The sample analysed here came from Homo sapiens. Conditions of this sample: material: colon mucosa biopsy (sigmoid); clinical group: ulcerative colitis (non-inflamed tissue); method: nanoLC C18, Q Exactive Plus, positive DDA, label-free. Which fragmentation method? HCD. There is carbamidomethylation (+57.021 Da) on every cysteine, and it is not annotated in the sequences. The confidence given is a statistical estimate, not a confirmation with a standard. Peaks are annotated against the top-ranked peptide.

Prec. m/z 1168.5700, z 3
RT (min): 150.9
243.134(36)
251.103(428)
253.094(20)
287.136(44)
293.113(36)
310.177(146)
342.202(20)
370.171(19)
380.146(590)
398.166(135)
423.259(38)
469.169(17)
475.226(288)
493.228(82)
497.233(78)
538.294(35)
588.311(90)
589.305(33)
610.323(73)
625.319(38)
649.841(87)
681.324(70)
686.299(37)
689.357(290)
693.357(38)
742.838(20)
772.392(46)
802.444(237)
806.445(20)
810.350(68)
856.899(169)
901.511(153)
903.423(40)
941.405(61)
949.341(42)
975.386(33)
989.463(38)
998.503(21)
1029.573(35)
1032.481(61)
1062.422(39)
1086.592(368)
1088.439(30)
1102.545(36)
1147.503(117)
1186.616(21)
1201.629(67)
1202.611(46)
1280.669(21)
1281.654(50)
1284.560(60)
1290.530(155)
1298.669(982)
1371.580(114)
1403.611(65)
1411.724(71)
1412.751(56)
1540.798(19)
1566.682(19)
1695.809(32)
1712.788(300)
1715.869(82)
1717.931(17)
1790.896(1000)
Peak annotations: int LE at 243.13, int SY at 251.10, y2-NH3 at 287.14, int YE at 293.11, int SYE at 380.15, int PDGQ at 398.17, y4 at 475.23, int SYEL at 493.23, int PDGQV at 497.23, y5 at 588.31, int PDGQVI at 610.32, y12^2 at 649.84, y6 at 689.36, y7 at 802.44, y8 at 901.51, y9 at 1029.57, y10 at 1086.59, y11 at 1201.63, y22-H2O^2 at 1202.61, y12-H2O at 1280.67, y12-NH3 at 1281.65, y12 at 1298.67, y14 at 1540.80, y16 at 1790.90
Candidate peptides:
1) FEQEM[Oxidation]ATAASSSSLEKSYELPDGQVITIGNER, 90%
PTMs: oxidation on M5; Chemical formula: C148H235N39O57S; Precursor error: +13.5 ppm; Share of listed intensity explained: 69%; Backbone bonds with an ion: 11 of 31; Stretches of unproven order: F1-K16, S17-Y18, E19-L20, G29-R32